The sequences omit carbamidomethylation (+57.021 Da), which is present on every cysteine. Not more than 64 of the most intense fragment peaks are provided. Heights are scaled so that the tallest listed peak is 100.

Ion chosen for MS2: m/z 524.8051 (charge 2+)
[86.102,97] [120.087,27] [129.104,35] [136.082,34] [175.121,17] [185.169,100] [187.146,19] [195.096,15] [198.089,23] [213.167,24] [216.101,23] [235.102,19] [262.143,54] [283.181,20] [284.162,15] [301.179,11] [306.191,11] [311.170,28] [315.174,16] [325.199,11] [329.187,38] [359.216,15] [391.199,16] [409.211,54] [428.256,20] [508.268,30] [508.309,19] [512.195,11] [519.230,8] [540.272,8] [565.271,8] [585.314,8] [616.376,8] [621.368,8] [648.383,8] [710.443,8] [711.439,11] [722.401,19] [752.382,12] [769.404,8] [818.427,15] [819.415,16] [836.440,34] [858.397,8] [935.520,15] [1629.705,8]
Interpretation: LVNTIVFDK
Match probability: 99%
Precursor mass error: -0.8 ppm; Explained intensity: 56%; Bond coverage: 7 of 8; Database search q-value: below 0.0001
Assignments:
ion	m/z
a2	185.169
y2	262.143
y3	409.211
int. NTI	329.187
y1-H2O	129.104
y7	836.440
y4	508.268
int. NTI-H2O	311.170
b2	213.167
int. NT-H2O	198.089
int. NT	216.101
b4	428.256
y6	722.401
y3-H2O	391.199
int. VNT	315.174
y7-NH3	819.415
y7-H2O	818.427
y8	935.520
y5	621.368

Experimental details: Sample details: organism: Helicobacter pylori. enzyme=trypsin.